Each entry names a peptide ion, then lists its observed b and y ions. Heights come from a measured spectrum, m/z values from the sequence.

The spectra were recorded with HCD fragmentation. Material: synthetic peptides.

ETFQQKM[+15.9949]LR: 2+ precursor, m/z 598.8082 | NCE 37
175.119,0.56 <y1>
231.098,0.43 <b2>
288.203,0.46 <y2>
378.166,0.05 <b3>
410.229,0.08 <y6^2+>
435.238,0.44 <y3>
483.763,0.46 <y7^2+>
506.225,0.05 <b4>
534.287,0.25 <y8^2+>
563.333,0.67 <y4>
691.392,1.00 <y5>
819.451,0.61 <y6>
966.519,0.28 <y7>

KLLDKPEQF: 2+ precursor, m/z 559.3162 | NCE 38
166.086,0.24 <y1>
242.186,0.17 <b2>
294.145,0.34 <y2>
355.270,0.12 <b3>
412.747,0.05 <b7^2+>
470.297,0.32 <b4>
520.240,1.00 <y4>
598.392,0.12 <b5>
648.335,0.27 <y5>
763.362,0.20 <y6>
876.446,0.37 <y7>
952.546,0.02 <b8>
989.530,0.17 <y8>

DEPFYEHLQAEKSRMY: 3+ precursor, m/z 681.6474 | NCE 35
182.081,0.36 <y1>
245.077,0.38 <b2>
313.122,0.03 <y2>
342.130,0.04 <b3>
342.679,0.06 <y5^2+>
442.718,0.03 <y7^2+>
469.223,0.07 <y3>
506.748,0.06 <y8^2+>
556.255,0.28 <y4>
563.290,0.14 <y9^2+>
631.819,0.73 <y10^2+>
684.350,0.34 <y5>
696.340,0.37 <y11^2+>
777.872,1.00 <y12^2+>
813.392,0.28 <y6>
851.406,0.98 <y13^2+>
884.429,0.67 <y7>
899.933,0.71 <y14^2+>
1012.488,0.78 <y8>
1125.572,0.45 <y9>
1262.631,0.20 <y10>
1391.674,0.09 <y11>

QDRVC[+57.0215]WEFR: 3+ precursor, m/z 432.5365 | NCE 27
175.119,0.19 <y1>
250.135,0.02 <b4^2+>
319.158,0.02 <y4^2+>
322.187,1.00 <y2>
330.150,0.02 <b5^2+>
399.174,0.06 <y5^2+>
400.194,0.06 <b3>
451.230,0.86 <y3>
499.262,0.27 <b4>
526.758,0.19 <y7^2+>
561.245,0.02 <b8^2+>
584.272,0.46 <y8^2+>
637.309,0.73 <y4>
659.293,0.11 <b5>
797.340,0.17 <y5>
845.372,0.01 <b6>
896.408,0.02 <y6>

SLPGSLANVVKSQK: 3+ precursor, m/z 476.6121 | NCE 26
147.113,0.06 <y1>
201.123,0.15 <b2>
355.198,0.03 <b4>
362.203,0.05 <y3>
490.298,0.06 <y4>
537.319,0.06 <y10^2+>
565.830,0.20 <y11^2+>
577.332,0.03 <b12^2+>
589.367,0.08 <y5>
614.356,1.00 <y12^2+>
688.435,0.02 <y6>
802.478,0.05 <y7>
873.515,0.05 <y8>

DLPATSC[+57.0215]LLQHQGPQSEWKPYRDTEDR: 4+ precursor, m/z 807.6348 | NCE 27
175.119,0.39 <y1>
229.118,0.22 <b2>
290.146,0.17 <y2>
326.171,0.13 <b3>
520.236,0.09 <y4>
526.244,0.09 <y8^2+>
621.959,0.04 <y15^3+>
683.331,0.09 <y10^2+>
710.331,0.17 <y17^3+>
747.852,0.04 <y11^2+>
790.712,0.13 <y19^3+>
791.364,0.17 <y6>
828.407,0.13 <y20^3+>
858.403,0.04 <b8>
881.750,0.13 <y21^3+>
903.924,0.30 <y14^2+>
910.761,0.30 <y22^3+>
932.435,0.65 <y15^2+>
944.444,0.87 <y23^3+>
968.123,0.48 <y24^3+>
996.464,0.22 <y16^2+>
1000.474,1.00 <y25^3+>
1051.480,0.04 <y8>
1064.993,0.17 <y17^2+>
1129.023,0.13 <y18^2+>

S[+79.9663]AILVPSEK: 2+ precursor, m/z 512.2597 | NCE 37
147.113,0.08 <y1>
239.043,0.03 <b2>
276.155,0.07 <y2>
352.127,0.16 <b3>
363.187,0.11 <y3>
460.240,1.00 <y4>
559.309,0.25 <y5>
672.393,0.27 <y6>
785.477,0.03 <y7>

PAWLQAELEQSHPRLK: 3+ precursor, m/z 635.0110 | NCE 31
147.113,0.10 <y1>
169.097,0.53 <b2>
325.708,0.09 <y5^2+>
355.176,0.66 <b3>
433.254,0.03 <y7^2+>
468.261,0.13 <b4>
513.351,0.85 <y4>
554.317,0.14 <y9^2+>
596.319,0.09 <b5>
618.838,0.13 <y10^2+>
650.410,0.20 <y5>
654.357,0.45 <y11^2+>
667.356,0.11 <b6>
718.386,0.84 <y12^2+>
737.442,0.20 <y6>
774.928,0.80 <y13^2+>
796.399,0.13 <b7>
865.500,0.27 <y7>
867.968,1.00 <y14^2+>
903.487,0.51 <y15^2+>
909.483,0.05 <b8>
994.543,0.21 <y8>
1107.627,0.16 <y9>
1236.670,0.11 <y10>
1307.707,0.12 <y11>
1435.765,0.04 <y12>

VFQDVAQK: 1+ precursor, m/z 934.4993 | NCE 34
147.113,0.12 <y1>
247.144,0.27 <b2>
275.171,0.21 <y2>
346.208,0.73 <y3>
375.203,0.23 <b3>
445.277,0.37 <y4>
490.230,1.00 <b4>
560.304,0.27 <y5>
589.298,0.23 <b5>
660.335,0.19 <b6>
688.362,0.15 <y6>
788.394,0.03 <b7>
835.431,0.12 <y7>

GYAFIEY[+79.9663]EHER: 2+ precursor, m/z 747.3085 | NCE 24
175.119,0.10 <y1>
221.092,0.25 <b2>
292.129,0.67 <b3>
304.162,0.10 <y2>
439.198,0.34 <b4>
441.220,0.10 <y3>
471.671,0.02 <y6^2+>
528.213,0.20 <y7^2+>
552.282,0.16 <b5>
570.263,0.11 <y4>
601.748,0.76 <y8^2+>
637.266,0.73 <y9^2+>
681.324,0.07 <b6>
718.798,0.09 <y10^2+>
813.293,0.39 <y5>
942.335,1.00 <y6>
1053.396,0.02 <b8>
1055.419,0.96 <y7>
1190.455,0.08 <b9>
1202.488,0.30 <y8>
1273.525,0.09 <y9>
1319.498,0.02 <b10>

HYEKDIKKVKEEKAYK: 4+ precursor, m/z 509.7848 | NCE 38
147.113,0.72 <y1>
301.130,1.00 <b2>
310.176,0.33 <y2>
319.679,0.05 <y5^2+>
337.151,0.37 <b5^2+>
381.213,0.32 <y3>
393.693,0.06 <b6^2+>
417.587,0.07 <y10^3+>
423.915,0.07 <b10^3+>
430.172,0.23 <b3>
448.248,0.11 <y7^2+>
455.282,0.30 <y11^3+>
457.740,0.12 <b7^2+>
466.930,0.07 <b11^3+>
493.624,0.03 <y12^3+>
497.782,0.09 <y8^2+>
509.308,0.20 <y4>
509.944,0.06 <b12^3+>
521.788,0.07 <b8^2+>
536.322,0.05 <y13^3+>
552.642,0.06 <b13^3+>
558.267,0.11 <b4>
561.830,0.45 <y9^2+>
571.322,0.12 <b9^2+>
576.321,0.09 <b14^3+>
579.337,0.02 <y14^3+>
625.877,0.39 <y10^2+>
630.676,0.05 <b15^3+>
633.691,0.09 <y15^3+>
638.351,0.17 <y5>
673.294,0.47 <b5>
682.419,0.08 <y11^2+>
699.891,0.03 <b11^2+>
739.932,0.08 <y12^2+>
764.412,0.04 <b12^2+>
767.393,0.20 <y6>
786.378,0.10 <b6>
803.980,0.07 <y13^2+>
863.978,0.02 <b14^2+>
868.501,0.03 <y14^2+>
895.488,0.22 <y7>
914.473,0.02 <b7>
994.557,0.16 <y8>
1122.652,0.05 <y9>